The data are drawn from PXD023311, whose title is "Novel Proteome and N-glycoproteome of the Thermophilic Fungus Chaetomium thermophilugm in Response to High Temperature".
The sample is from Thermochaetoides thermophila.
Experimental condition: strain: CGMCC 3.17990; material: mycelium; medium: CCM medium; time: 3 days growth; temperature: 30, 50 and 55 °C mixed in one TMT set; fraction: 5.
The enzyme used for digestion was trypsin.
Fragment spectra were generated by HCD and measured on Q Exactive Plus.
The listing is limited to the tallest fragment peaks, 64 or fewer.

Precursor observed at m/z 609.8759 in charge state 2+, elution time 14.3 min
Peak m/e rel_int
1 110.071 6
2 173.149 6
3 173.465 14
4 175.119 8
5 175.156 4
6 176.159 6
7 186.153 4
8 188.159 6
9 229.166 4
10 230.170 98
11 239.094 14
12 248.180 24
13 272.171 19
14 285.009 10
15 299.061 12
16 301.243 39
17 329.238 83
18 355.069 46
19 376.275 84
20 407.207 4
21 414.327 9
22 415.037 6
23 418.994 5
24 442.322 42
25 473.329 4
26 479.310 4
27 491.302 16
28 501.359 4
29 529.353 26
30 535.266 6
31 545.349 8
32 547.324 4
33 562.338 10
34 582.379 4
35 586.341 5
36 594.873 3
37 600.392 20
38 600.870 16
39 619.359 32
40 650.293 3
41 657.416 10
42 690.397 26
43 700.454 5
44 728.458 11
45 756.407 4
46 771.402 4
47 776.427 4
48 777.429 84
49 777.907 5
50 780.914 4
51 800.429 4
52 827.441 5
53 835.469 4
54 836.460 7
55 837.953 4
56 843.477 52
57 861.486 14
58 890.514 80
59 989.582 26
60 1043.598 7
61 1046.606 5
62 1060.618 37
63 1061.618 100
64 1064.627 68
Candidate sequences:
1. (tmt)-VISAGADK(tmt) - near certain, 99%
PTMs: a TMT 6/10/11-plex tag on the N-terminus and a TMT 6/10/11-plex tag on K8 | Calculated mass: 1217.7385 Da | Error: -1.1 ppm | Backbone bonds with an ion: 7 of 7 | Source protein: mRNA export factor GLE2 (GLE2, G0SEA3) | Position in protein: 93-100 | Taxon: Chaetomium thermophilum | Measured neutral mass: 1217.737 Da
Assignments: y1 376.28 | y2 491.30 | y3 562.34 | y4 619.36 | y5 690.40 | y6 777.43 | y7 890.51 | b1 329.24 | b2 442.32 | b3 529.35 | b4 600.39 | b5 657.42 | b7 843.48 | b4-H2O 582.38 | a1 301.24 | a2 414.33 | a3 501.36 | prec-H2O(2+) 600.87 | whole tag 230.17